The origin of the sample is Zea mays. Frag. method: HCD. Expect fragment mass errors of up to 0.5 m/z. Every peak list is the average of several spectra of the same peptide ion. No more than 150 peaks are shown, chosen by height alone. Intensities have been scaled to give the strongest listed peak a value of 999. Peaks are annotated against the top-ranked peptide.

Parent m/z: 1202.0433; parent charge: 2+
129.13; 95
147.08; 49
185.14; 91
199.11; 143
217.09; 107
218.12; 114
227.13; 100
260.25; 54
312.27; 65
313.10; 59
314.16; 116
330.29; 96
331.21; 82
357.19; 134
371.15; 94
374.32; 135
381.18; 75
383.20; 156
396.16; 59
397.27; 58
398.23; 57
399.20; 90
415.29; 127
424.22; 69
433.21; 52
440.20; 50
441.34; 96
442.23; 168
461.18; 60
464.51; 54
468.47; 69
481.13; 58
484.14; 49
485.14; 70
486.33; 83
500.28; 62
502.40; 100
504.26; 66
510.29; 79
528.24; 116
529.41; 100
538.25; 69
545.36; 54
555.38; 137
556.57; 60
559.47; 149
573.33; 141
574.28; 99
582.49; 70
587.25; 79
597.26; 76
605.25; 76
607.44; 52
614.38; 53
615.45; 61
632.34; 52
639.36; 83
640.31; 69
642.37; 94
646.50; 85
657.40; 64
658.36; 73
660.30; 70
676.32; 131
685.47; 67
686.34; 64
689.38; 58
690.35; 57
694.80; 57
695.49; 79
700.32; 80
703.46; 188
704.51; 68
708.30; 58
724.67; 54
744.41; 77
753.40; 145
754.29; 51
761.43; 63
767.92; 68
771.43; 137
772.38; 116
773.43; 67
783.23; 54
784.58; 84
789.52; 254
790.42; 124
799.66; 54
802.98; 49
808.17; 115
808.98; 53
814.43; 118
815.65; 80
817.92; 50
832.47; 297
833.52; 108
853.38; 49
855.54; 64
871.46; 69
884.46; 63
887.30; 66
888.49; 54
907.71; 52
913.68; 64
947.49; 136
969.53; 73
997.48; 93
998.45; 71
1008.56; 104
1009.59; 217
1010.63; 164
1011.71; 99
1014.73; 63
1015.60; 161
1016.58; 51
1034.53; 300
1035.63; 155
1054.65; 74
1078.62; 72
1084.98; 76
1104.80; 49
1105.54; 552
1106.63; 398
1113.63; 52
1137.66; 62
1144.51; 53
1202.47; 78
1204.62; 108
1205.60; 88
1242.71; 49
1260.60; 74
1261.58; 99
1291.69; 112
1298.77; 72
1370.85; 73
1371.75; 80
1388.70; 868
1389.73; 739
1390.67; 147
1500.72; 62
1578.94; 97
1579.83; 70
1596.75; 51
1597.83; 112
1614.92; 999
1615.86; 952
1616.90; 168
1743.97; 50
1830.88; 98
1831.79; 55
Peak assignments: 1614.92 [y17], 1615.86 [y17 isotope], 1388.70 [y15], 1389.73 [y15 isotope], 1105.54 [y12], 1106.63 [y12 isotope], 1034.53 [y11], 832.47 [y9], 789.52 [b8], 703.46 [y8], 1015.60 [b10], 1035.63 [y11 isotope], 559.47 [y6], 573.33 [b6], 555.38 [b6-H2O], 771.43 [b8-H2O], 947.49 [y10], 374.32 [y4], 357.19 [b4], 790.42 [b8 isotope], 814.43 [y9-H2O], 808.17 [y17^2+], 218.12 [y2], 1291.69 [y14], 1597.83 [y17-NH3], 833.52 [y9 isotope], 1204.62 [y13], 502.40 [y5], 1830.88 [y19], 129.13 [y1-H2O], 642.37 [b7-H2O], 997.48 [b10-H2O], 185.14 [b2], 1205.60 [y13 isotope], 646.50 [y7 or y14^2+], 1371.75 [y15-NH3], 1298.77 [b13], 660.30 [b7], 704.51 [y8 isotope], 685.47 [y8-H2O], 761.43 [a8], 1500.72 [y16-NH3], 556.57 [b6-H2O isotope], 1831.79 [y19 isotope], 545.36 [a6], 632.34 [a7], 1596.75 [y17-H2O], 1743.97 [y18], 147.08 [y1]
Best match: LAGDSESEPEPSVASDEGSGQGVAK
ID confidence: 99%
Modifications: none
Molecular formula: C97H155N27O44
Order not fixed by the main ion series: L1-A2, G3-D4, S5-E6, P9-E10, G18-S19, G22-V23